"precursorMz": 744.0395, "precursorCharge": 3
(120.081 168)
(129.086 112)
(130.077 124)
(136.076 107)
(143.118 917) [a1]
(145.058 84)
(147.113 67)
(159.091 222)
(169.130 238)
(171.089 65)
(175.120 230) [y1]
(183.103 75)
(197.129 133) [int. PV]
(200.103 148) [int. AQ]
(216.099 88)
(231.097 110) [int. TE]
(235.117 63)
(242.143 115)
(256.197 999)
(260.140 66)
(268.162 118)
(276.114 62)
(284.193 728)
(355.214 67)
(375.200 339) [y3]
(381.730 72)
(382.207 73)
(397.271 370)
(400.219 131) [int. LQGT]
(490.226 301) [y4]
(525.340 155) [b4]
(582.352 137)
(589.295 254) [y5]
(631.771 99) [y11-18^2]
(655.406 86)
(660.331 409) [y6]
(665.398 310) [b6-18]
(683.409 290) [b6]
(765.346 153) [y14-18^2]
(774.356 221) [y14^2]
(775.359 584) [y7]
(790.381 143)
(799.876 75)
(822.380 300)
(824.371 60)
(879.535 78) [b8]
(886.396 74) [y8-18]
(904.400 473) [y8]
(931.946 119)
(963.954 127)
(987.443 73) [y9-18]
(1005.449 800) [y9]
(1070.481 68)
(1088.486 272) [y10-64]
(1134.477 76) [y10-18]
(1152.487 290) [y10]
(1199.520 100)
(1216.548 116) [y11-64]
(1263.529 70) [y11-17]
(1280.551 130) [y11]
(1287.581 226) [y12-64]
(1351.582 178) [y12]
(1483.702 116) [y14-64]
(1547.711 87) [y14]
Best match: [+57.0215]-ILLQGTPVAQM[+15.9949]TEDAVDAER
Certainty: about even, 60%
Also possible: none
Measured neutral mass: 2229.097 Da

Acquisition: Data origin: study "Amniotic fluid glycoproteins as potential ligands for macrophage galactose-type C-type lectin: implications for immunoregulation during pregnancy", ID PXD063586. The sample comes from Homo sapiens. Proteolytic enzyme: trypsin. Mass spectrometer: Orbitrap Exploris 480.